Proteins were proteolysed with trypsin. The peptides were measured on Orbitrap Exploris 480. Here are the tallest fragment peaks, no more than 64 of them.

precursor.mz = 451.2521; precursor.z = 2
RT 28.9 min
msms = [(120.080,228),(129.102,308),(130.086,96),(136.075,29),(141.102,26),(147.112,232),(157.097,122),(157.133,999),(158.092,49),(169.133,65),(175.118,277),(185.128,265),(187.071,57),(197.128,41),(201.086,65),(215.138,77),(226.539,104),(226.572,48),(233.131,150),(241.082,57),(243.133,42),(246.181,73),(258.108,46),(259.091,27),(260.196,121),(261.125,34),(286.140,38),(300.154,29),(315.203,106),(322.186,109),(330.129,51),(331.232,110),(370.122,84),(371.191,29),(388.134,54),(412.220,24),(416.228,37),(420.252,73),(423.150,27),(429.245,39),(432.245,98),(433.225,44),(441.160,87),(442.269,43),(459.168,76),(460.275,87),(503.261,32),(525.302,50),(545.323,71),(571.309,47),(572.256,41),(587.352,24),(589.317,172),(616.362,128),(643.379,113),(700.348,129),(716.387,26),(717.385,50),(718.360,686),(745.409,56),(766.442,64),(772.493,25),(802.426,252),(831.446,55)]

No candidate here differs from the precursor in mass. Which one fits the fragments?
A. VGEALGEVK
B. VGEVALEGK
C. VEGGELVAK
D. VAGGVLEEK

A
Count the b and y ions that match: 9 for A, 6 for B, 4 for C and 2 for D.

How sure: 0.99
Assignments:
129.10	a2
802.43	y8
147.11	y1
616.36	y6
157.10	b2
432.25	y4
130.09	y1-NH3
246.18	y2
545.32	y5
745.41	y7
258.11	internal GEA
286.14	b3
300.15	internal LGE
371.19	internal GEAL